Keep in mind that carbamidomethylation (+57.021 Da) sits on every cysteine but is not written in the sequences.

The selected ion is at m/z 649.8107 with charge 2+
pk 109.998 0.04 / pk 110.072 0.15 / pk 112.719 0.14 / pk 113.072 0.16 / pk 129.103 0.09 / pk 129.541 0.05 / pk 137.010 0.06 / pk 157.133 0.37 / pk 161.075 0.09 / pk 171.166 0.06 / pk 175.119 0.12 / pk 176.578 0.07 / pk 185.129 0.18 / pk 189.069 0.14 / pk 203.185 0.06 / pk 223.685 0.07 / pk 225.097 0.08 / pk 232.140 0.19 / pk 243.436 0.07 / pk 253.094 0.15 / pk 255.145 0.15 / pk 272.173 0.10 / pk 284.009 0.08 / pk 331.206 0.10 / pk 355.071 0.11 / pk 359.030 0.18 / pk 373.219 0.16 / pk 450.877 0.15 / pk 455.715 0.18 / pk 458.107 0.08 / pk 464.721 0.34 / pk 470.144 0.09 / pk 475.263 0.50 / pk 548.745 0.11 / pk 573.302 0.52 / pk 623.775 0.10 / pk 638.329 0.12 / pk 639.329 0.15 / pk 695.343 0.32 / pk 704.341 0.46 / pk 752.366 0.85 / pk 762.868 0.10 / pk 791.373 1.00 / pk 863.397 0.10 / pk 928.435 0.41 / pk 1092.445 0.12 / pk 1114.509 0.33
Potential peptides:
* ALADHSMAQ[Deamidated]TPR [confident, 99%]
PTMs: deamidation on Q9
Chemical formula: C53H87N17O19S
Theoretical neutral mass: 1297.6085 Da
Precursor error: -1.3 ppm
Explained intensity: 52%
Cleavages seen: 8 of 11
What each peak is: 110.072: imm. H | 157.133: a2 | 175.119: y1 | 185.129: b2 | 225.097: int(HS) | 253.094: int(DH) | 255.145: y2-NH3 | 272.173: y2 | 373.219: y3 | 455.715: y8-H2O²⁺ | 464.721: y8²⁺ | 548.745: y10-H2O²⁺ | 573.302: y5 | 704.341: y6 | 791.373: y7 | 928.435: y8 | 1114.509: y10

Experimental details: Sample origin: Homo sapiens. Protease for the digest: trypsin. The method of fragmentation was HCD.